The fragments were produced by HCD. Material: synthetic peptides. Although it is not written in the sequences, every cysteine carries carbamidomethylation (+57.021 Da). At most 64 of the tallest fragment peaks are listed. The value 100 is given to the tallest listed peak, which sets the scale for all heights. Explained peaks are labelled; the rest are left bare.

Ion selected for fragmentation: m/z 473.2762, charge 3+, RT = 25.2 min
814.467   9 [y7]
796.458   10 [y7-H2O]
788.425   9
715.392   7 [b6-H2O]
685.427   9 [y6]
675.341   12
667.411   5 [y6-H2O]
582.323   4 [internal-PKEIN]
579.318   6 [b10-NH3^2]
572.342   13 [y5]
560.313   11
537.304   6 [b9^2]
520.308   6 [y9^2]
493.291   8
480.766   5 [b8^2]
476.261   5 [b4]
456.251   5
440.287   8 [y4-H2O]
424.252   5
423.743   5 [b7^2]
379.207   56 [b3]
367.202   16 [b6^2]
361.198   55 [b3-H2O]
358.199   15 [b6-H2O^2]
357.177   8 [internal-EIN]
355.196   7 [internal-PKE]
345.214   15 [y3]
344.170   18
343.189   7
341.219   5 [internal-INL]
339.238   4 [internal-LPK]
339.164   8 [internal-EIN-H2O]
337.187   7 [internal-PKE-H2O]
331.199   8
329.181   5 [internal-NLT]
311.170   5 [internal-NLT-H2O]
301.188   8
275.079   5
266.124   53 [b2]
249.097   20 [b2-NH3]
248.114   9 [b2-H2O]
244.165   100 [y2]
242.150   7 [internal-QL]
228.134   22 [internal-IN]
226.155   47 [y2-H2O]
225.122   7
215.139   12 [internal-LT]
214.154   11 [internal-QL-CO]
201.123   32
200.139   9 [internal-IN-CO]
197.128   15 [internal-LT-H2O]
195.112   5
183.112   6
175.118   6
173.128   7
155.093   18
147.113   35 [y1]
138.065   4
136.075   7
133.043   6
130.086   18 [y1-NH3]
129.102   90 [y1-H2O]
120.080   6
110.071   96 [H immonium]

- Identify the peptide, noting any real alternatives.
  HQLPKEINLTPK
Match confidence: 0.99

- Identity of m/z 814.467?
  The ion observed at m/z 814.467 is y7. It represents the last 7 residues (EINLTPK), charge 1+.

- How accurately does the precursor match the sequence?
  The theoretical m/z is 473.2769, which gives an error of -1.5 ppm.